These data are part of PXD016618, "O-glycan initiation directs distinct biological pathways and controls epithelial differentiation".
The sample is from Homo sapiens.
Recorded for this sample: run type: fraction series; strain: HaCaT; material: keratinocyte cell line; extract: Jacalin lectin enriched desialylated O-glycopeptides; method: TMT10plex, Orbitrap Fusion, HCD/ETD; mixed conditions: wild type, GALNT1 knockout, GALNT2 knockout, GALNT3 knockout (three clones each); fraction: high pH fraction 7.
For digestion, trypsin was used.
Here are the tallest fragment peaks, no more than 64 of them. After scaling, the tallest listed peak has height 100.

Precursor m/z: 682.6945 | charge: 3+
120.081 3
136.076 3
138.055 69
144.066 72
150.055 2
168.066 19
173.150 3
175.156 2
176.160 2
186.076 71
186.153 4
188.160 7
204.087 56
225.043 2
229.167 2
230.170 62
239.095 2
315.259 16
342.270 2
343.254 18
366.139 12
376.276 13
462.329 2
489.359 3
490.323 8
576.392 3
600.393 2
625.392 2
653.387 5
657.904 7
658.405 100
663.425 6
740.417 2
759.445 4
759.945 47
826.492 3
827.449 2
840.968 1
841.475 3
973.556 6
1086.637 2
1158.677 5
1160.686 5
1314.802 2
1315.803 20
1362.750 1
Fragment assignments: y1 +K[TMT6plex] 376.28, y2 +I 489.36, y3 +S 576.39, y4 +S 663.43, y5 +Y 826.49, y6 +F 973.56, b1 +[TMT6plex]-I 343.25, b2 +F 490.32, b3 +Y 653.39, b4 +S 740.42, b5 +S 827.45, a1 315.26, a2 462.33, a3 625.39, ox HexNAc fragment 138.06, ox HexNAc fragment 144.07, ox HexNAc-2H2O 168.07, ox HexNAc-H2O 186.08, ox HexNAc 204.09, ox HexHexNAc 366.14, Y0^2 658.41, Y1^2 759.95, Y0 1315.80, Imm-F 120.08, Imm-Y 136.08, intact tag 230.17
Potential peptides:
1) [TMT6plex]-IFYSSIK[TMT6plex] and O-linked sugar of composition HexNAc2Hex2 (+730.264 Da), position not fixed by the fragments | good, 90%
Neutral mass: 2045.062 Da